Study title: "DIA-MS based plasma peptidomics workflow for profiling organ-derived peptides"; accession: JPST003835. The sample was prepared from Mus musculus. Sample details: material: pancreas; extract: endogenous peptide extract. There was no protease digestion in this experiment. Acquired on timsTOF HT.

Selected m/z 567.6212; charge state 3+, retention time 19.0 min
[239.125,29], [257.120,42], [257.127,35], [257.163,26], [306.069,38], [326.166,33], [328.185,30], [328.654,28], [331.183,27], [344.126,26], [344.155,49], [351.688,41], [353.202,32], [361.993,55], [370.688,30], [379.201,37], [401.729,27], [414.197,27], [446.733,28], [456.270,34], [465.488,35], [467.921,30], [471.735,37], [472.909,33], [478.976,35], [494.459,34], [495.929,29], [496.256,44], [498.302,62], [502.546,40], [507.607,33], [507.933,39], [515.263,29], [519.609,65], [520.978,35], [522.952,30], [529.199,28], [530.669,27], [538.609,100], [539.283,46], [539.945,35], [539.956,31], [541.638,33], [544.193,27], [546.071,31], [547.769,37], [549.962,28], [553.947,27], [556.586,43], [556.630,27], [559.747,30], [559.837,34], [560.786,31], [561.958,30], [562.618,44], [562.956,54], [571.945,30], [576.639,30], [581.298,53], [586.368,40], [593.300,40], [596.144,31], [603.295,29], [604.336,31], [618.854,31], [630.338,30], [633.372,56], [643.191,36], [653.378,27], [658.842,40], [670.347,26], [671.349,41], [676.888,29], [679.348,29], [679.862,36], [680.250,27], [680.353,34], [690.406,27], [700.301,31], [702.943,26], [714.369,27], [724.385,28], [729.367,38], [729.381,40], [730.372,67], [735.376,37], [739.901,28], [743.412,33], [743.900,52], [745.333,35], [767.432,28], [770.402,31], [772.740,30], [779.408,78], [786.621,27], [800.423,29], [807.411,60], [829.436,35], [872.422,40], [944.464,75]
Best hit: SGAQVRMVDMQKLTH
Chance of being right: 95%
Theoretical neutral mass: 1699.8498 Da
Observed mass: 1699.842 Da
Order not fixed by the main ion series: V5-M7, M10-Q11, K12-L13, T14-H15
Ions assigned: y2 257.127, b4 344.155, y6-NH3(2+) 370.688, y6(2+) 379.201, y12(3+) 495.929, y4 498.302, y13(3+) 519.609, y14(3+) 538.609, parent-NH3(3+) 561.958, y11-H2O(2+) 670.347, y11(2+) 679.348, b13-NH3(2+) 714.369, b7 730.372, y13-NH3(2+) 770.402, y14(2+) 807.411, b8 829.436, y7 872.422, b9 944.464